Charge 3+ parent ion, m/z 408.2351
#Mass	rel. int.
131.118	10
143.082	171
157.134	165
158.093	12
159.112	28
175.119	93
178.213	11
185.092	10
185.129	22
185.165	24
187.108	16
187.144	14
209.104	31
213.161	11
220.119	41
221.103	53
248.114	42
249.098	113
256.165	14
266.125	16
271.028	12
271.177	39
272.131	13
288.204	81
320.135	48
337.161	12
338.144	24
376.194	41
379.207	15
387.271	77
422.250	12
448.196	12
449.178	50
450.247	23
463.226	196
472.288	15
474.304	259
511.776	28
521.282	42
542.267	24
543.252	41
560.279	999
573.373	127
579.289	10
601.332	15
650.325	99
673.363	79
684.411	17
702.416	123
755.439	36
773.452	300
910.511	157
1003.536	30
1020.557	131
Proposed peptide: ALQHAEVSVIR
Certainty: 99%
Monoisotopic mass: 1221.6830 Da
Error: +0.4 ppm
Bonds covered: 9 of 10
Protein: GDP-fucose protein O-fucosyltransferase 1 (LOC113501472, A0A7E5WDC6)
Location: 312-322
Neutral mass: 1221.683 Da
Order not fixed by the main ion series: A1-L2
Annotation:
175.119	y1
288.204	y2
387.271	y3
474.304	y4
573.373	y5
702.416	y6
773.452	y7
910.511	y8
185.129	b2
450.247	b4
521.282	b5
650.325	b6
158.093	y1-17
271.177	y2-17
684.411	y6-18
755.439	y7-18
1020.557	y9-18
157.134	a2
422.250	a4
159.112	internal VS-28
185.165	internal VI-28
187.108	internal VS
209.104	internal HA
213.161	internal VI
266.125	internal QH
320.135	internal HAE-18
337.161	internal QHA
338.144	internal HAE
379.207	internal LQH

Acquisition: Species in the dataset: Spodoptera frugiperda and Trichoplusia ni. The sample was digested using trypsin. The software merged each recognised isotope cluster into one peak at charge 1.